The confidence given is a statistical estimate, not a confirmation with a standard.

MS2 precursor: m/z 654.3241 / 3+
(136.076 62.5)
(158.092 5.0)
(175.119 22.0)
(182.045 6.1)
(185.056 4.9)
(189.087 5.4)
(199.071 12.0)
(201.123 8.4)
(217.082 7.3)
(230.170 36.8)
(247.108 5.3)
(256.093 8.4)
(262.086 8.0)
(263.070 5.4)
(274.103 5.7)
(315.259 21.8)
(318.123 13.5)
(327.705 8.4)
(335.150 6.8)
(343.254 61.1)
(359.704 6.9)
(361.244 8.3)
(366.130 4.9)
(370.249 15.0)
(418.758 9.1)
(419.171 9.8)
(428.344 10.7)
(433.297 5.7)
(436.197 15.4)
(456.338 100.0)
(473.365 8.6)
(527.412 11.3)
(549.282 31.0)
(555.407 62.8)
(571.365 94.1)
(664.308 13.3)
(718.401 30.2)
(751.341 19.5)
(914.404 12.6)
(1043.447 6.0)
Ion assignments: Imm-Y = 136.076, y1-NH3 = 158.092, y1 = 175.119, internal SE-CO = 189.087, internal SE-H2O = 199.071, internal LS = 201.123, internal SE = 217.082, tag ion = 230.170, internal TC(cam) = 262.086, internal DM(ox) = 263.070, a1 = 315.259, y2-NH3 = 318.123, y2 = 335.150, b1 = 343.254, internal YSD = 366.130, y3-NH3 = 419.171, a2 = 428.344, y3 = 436.197, b2 = 456.338, y4 = 549.282, b3 = 571.365, y5 = 664.308, b4 = 718.401, y6 = 751.341, y7 = 914.404, y8 = 1043.447
Possible peptides:
* (tmt)-IIDM(ox)LSEYSDITC(cam)R, probability 99%
Elemental formula: C80[13C]4H138N19[15N]O29S2
Calculated monoisotopic mass: 1959.9485 Da
Matched intensity: 79%
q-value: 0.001
Precursor neutral mass: 1959.950 Da
Residues the ladder does not order: L5-S6

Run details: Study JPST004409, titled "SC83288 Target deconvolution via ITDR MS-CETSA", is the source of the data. Source species: Plasmodium falciparum. Target deconvolution of the antimalarial compound SC83288 in live Plasmodium falciparum using isothermal dose-response mass spectrometry cellular thermal shift assay (ITDR-MS-CETSA). Cells were treated with a 10-point drug concentration range plus DMSO, heated at one of four temperatures (37, 50, 55, 60 °C), and the dose series was multiplexed by TMT labelling and split into 20 high-pH fractions per temperature. Recorded for this sample: run type: fraction series; material: live cells; treatment: SC83288 dose series and vehicle (DMSO); thermal challenge temperature: 37 °C; TMT channels: 10-point SC83288 concentration range and DMSO; fraction: 8. Digestion of the proteins employed trypsin. Tandem mass spectra were obtained on Q Exactive by means of HCD fragmentation.